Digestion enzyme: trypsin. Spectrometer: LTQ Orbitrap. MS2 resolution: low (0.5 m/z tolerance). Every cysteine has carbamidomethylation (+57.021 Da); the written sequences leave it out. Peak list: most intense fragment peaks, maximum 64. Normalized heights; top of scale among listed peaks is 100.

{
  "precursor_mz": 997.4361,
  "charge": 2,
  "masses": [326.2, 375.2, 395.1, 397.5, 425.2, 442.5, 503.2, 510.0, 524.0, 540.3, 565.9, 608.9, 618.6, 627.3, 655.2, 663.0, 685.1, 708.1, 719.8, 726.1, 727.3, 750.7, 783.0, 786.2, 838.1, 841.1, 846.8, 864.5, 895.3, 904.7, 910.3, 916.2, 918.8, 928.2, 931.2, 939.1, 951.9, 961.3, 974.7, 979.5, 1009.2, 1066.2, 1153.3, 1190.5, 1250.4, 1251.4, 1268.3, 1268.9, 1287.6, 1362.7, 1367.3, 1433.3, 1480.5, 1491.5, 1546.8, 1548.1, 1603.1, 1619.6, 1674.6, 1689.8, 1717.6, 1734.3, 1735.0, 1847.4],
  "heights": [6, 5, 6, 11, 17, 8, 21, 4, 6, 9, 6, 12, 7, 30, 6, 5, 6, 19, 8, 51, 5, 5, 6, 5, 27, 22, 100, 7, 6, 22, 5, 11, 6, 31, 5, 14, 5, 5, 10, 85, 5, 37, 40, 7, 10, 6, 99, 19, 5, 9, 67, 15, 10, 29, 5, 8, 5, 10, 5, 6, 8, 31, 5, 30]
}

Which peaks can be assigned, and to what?
375.2 y3, 503.2 y5, 608.9 b6-18, 627.3 b6, 708.1 b7-18, 726.1 b7, 727.3 b7 isotope, 841.1 b8, 846.8 y16^2+, 895.3 y17-18^2+, 904.7 y17^2+, 910.3 b9-18, 928.2 b9, 961.3 y9-18, 979.5 y9, 1066.2 y10, 1153.3 y11, 1250.4 y12-18, 1268.3 y12, 1367.3 y13, 1480.5 y14, 1491.5 b14, 1619.6 b16, 1674.6 y16-18, 1717.6 b17-17, 1734.3 b17, 1847.4 b18

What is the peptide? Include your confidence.
VSDPDLVDSSSCNDGADIK - 99%